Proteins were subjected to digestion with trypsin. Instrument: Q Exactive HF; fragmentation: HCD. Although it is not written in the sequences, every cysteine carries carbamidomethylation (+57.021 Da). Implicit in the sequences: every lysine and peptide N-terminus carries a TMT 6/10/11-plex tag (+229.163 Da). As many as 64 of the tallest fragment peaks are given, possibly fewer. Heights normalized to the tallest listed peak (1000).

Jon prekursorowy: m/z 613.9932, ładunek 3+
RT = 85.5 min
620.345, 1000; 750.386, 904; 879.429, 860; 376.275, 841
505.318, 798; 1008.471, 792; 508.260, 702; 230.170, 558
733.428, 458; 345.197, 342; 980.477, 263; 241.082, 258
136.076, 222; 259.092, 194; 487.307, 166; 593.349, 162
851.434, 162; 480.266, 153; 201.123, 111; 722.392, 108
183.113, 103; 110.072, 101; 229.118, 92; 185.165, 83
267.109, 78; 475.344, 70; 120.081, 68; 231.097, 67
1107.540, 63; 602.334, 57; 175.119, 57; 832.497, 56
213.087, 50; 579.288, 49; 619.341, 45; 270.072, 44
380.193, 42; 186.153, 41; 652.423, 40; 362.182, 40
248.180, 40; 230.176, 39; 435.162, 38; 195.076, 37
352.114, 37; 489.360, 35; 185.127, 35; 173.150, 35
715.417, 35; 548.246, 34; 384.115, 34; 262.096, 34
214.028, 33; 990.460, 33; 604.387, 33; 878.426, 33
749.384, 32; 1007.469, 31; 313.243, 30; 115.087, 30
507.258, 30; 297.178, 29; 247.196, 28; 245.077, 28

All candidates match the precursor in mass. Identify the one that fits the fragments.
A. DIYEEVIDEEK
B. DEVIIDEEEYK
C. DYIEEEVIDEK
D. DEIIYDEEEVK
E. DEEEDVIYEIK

Answer: C

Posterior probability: 0.99
Peaks accounted for:
136.076  Y immonium
201.123  internal EV-CO
229.118  internal EV
230.170  whole tag
231.097  internal EE-CO
241.082  internal EE-H2O
245.077  internal DE
259.092  internal EE
345.197  b1
376.275  y1
480.266  a2
487.307  y2-H2O
505.318  y2
508.260  b2
593.349  a3
602.334  y3-H2O
620.345  y3
715.417  y4-H2O
722.392  a4
733.428  y4
750.386  b4
832.497  y5
851.434  a5
879.429  b5
980.477  a6
990.460  b6-H2O
1008.471  b6
1107.540  b7